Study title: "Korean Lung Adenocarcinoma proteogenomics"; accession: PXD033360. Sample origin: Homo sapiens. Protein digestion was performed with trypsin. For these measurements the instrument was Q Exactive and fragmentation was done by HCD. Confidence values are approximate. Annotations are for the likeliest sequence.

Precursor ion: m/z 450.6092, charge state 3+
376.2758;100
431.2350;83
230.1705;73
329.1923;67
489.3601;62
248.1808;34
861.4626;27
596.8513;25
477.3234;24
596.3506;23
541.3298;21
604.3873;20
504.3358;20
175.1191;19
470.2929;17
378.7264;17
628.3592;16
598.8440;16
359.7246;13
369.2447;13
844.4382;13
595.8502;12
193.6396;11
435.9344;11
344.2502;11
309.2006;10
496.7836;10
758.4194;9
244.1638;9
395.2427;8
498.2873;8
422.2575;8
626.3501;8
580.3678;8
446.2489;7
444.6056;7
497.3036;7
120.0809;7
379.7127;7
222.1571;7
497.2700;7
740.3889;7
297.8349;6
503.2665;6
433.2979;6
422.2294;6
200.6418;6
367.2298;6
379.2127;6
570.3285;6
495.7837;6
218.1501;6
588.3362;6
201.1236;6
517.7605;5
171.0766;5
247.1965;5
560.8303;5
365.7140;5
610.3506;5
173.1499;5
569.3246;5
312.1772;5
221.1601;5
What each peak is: 376.2758 y1 +K(tmt); 489.3601 y2 +L; 604.3873 y3 +D; 193.6396 b1(2+) +(tmt)-R; 244.1638 b2(2+) +T; 861.4626 b6; 431.2350 b6(2+); 470.2929 b2-17; 541.3298 b3-17; 628.3592 b4-17; 844.4382 b6-17; 422.2294 b6-18(2+); 444.6056 parent-18(3+); 230.1705 intact tag
Call: (tmt)-RTASTDLK(tmt) - 0.95
PTMs: a TMT 6/10/11-plex tag on the N-terminus and a TMT 6/10/11-plex tag on K8 | Theoretical neutral mass: 1348.8080 Da | Precursor mass error: -1.7 ppm | Cleavages seen: 5 of 7 | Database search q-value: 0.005 | Protein's organism: Homo sapiens | Measured neutral mass: 1348.806 Da